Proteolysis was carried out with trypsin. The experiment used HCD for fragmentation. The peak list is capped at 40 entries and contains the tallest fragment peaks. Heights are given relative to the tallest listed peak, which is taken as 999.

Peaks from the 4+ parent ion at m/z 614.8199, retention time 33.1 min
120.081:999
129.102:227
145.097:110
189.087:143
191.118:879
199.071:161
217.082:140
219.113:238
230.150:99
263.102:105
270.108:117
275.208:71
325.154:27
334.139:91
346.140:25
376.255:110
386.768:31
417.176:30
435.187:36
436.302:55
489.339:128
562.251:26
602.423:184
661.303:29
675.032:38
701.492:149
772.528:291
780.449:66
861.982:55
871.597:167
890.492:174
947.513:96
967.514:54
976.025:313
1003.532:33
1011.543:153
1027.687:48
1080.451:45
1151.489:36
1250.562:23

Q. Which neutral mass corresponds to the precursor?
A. Evaluating 4 × (m/z − 1.00728) gives 2455.250 Da.

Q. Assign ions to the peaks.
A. 275.208 [y2], 376.255 [y3], 489.339 [y4], 602.423 [y5], 701.492 [y6], 772.528 [y7], 386.768 [y7²⁺], 871.597 [y8], 436.302 [y8²⁺], 1027.687 [y10], 780.449 [y14²⁺], 861.982 [y15²⁺], 890.492 [y16²⁺], 947.513 [y17²⁺], 976.025 [y18²⁺], 1011.543 [y19²⁺], 219.113 [b2], 334.139 [b3], 435.187 [b4], 129.102 [y1-H2O], 967.514 [y18-NH3²⁺], 417.176 [b4-H2O], 191.118 [a2], 189.087 [internal-DT-CO], 199.071 [internal-DT-H2O], 217.082 [internal-DT], 230.150 [internal-TK], 263.102 [internal-FD], 120.081 [imm(F)]

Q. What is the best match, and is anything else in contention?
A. AFDTAGNGYC(+57.02)RSEGVVAVLLTKK
Confidence in the match: 99%